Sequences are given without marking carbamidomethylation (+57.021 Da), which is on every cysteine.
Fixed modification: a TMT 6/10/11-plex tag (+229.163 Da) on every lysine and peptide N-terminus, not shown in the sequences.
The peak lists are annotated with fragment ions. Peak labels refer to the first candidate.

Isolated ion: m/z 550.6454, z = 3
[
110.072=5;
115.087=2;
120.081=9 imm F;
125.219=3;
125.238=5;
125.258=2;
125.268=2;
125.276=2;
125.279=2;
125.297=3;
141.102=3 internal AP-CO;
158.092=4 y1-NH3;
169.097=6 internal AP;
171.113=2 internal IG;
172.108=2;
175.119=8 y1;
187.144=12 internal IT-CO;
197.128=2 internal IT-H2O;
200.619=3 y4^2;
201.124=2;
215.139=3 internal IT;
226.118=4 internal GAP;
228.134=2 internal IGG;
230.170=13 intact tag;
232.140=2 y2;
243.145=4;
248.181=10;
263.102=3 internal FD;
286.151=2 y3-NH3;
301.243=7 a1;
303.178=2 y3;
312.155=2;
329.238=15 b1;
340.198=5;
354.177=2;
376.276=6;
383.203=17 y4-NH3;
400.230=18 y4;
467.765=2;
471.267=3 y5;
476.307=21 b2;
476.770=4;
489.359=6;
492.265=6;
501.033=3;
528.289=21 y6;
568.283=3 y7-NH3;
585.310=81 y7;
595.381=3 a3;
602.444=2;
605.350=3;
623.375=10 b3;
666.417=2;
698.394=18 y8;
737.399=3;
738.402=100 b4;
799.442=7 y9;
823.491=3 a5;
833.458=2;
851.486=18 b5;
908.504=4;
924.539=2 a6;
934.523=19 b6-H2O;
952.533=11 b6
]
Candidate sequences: {"VFFDITIGGAPAGR": 0.99}
Modified residues: only the fixed ones; Molecular formula: C74[13C]4H121N18[15N]O20; Intensity explained: 83%; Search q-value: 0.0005; Taxon: Gadus morhua; Measured neutral mass: 1648.914 Da; Stretches of unproven order: none

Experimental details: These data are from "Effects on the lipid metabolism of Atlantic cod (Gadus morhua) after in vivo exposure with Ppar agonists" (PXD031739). Sample: Gadus morhua. Experimental condition: material: liver. The peptides result from digestion with trypsin. Data were collected with HCD fragmentation on Q Exactive.